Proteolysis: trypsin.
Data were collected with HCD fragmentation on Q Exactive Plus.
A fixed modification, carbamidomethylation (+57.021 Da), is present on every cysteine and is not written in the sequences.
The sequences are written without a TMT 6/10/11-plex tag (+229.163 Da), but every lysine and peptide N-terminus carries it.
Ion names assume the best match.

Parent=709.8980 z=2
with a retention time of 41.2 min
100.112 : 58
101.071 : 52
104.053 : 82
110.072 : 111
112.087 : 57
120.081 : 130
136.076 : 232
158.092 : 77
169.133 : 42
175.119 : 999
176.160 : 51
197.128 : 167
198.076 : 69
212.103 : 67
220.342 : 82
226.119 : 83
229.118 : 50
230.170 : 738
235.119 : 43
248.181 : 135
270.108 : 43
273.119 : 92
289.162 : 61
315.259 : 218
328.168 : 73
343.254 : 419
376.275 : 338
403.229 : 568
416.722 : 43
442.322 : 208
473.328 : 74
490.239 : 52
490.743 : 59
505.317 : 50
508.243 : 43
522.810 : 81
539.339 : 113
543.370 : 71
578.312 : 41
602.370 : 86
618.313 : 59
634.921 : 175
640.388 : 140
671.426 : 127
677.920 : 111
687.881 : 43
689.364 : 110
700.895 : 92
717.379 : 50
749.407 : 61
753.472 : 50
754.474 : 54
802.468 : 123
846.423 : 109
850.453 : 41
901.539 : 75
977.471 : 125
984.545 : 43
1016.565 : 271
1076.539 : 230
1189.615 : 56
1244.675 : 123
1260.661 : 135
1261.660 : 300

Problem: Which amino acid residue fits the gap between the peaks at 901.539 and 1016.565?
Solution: The gap amounts to 115.026; the matching residue is aspartate (D) at residue mass 115.027.

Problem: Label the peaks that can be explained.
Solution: 175.119 is y1 | 403.229 is y3 | 977.471 is y8 | 1076.539 is y9 | 343.254 is b1 | 442.322 is b2 | 543.370 is b3 | 671.426 is b4 | 802.468 is b5 | 901.539 is b6 | 1016.565 is b7 | 1244.675 is b9 | 158.092 is y1-NH3 | 273.119 is y2-NH3 | 315.259 is a1 | 700.895 is p-H2O^2 | 229.118 is int. DL | 101.071 is Q immonium | 104.053 is M immonium | 112.087 is R-NH3 immonium | 230.170 is intact tag

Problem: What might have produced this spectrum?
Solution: IVTQMVDLDR
Confidence: 0.99